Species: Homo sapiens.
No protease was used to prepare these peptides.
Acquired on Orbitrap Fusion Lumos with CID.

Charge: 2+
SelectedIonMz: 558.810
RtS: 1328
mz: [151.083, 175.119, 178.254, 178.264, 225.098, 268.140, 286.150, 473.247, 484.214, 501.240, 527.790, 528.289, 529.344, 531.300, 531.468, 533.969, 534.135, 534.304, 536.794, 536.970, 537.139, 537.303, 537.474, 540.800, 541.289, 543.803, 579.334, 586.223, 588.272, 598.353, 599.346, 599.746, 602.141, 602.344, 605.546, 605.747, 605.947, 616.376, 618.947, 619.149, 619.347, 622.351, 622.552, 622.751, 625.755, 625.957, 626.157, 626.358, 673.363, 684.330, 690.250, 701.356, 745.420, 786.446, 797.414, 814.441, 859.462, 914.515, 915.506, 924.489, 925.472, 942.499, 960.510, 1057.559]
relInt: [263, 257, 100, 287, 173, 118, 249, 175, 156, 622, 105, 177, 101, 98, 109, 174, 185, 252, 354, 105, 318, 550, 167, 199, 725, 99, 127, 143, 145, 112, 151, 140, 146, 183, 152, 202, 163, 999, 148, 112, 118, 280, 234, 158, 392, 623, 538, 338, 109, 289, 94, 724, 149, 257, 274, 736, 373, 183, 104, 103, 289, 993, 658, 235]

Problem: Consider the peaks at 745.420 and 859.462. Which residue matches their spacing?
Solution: The gap equals 114.042 and corresponds to asparagine (N), which has a residue mass of 114.043.

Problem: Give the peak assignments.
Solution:
- y1, 175.12
- y2-17, 286.15
- a4, 473.25
- b4-17, 484.21
- b4, 501.24
- y4, 529.34
- b5, 588.27
- y5-17, 599.35
- y5, 616.38
- a6, 673.36
- b6-17, 684.33
- b6, 701.36
- y6, 745.42
- a7, 786.45
- b7-17, 797.41
- b7, 814.44
- y7, 859.46
- b8-18, 924.49
- b8-17, 925.47
- b8, 942.50
- y8, 960.51

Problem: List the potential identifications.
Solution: RTNESLIQR [99%]